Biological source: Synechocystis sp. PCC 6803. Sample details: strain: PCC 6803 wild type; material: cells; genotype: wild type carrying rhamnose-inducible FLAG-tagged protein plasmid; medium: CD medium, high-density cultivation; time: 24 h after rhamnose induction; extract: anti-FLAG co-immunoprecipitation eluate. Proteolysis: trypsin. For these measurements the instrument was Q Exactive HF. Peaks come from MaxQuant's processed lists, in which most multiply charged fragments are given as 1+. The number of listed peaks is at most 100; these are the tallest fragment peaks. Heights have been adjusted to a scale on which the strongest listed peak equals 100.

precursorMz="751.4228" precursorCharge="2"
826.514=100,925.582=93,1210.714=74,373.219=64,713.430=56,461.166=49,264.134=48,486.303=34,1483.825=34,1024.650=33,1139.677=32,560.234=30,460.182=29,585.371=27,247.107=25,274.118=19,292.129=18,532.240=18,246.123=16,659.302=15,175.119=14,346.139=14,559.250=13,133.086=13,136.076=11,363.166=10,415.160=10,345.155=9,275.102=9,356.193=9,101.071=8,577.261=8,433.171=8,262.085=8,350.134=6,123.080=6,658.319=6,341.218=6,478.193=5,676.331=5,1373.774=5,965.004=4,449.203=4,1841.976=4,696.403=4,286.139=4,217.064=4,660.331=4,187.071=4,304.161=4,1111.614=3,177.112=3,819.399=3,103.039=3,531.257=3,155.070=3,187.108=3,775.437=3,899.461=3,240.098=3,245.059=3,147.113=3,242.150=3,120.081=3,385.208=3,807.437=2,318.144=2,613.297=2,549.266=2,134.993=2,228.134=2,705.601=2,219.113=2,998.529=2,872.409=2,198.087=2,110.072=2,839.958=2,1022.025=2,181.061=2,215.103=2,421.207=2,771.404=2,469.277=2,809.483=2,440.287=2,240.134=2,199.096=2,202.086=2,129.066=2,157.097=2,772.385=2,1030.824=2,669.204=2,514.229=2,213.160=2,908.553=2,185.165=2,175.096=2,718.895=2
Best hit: QYADVVIQVLPTR
Match confidence: 0.99
Alternative assignments: none
Precursor mass error: +0.7 ppm
Share of listed intensity explained: 80%
Bond coverage: 11 of 12
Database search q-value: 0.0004
Protein: Phosphoribulokinase (prk, P37101)
Peak labels: 101.071 (a1); 136.076 (Imm-Y); 175.119 (y1); 185.165 (internal-VI-CO); 187.071 (internal-AD); 187.108 (internal-DV-CO); 213.160 (internal-VI); 215.103 (internal-DV); 228.134 (internal-QV); 242.150 (internal-IQ); 264.134 (a2); 274.118 (b2-H2O); 275.102 (b2-NH3); 286.139 (internal-ADV); 292.129 (b2); 341.218 (internal-VIQ); 345.155 (b3-H2O); 346.139 (b3-NH3); 350.134 (internal-YAD); 356.193 (y3-NH3); 363.166 (b3); 373.219 (y3); 385.208 (internal-ADVV); 440.287 (internal-VVIQ); 449.203 (internal-YADV); 460.182 (b4-H2O); 461.166 (b4-NH3); 469.277 (y4-NH3); 478.193 (b4); 486.303 (y4); 549.266 (a5); 559.250 (b5-H2O); 560.234 (b5-NH3); 577.261 (b5); 585.371 (y5); 658.319 (b6-H2O); 659.302 (b6-NH3); 676.331 (b6); 696.403 (y6-NH3); 713.430 (y6); 771.404 (b7-H2O); 772.385 (b7-NH3); 809.483 (y7-NH3); 826.514 (y7); 899.461 (b8-H2O); 908.553 (y8-NH3); 925.582 (y8); 998.529 (b9-H2O); 1024.650 (y9); 1111.614 (b10-H2O); 1139.677 (y10); 1210.714 (y11); 1373.774 (y12)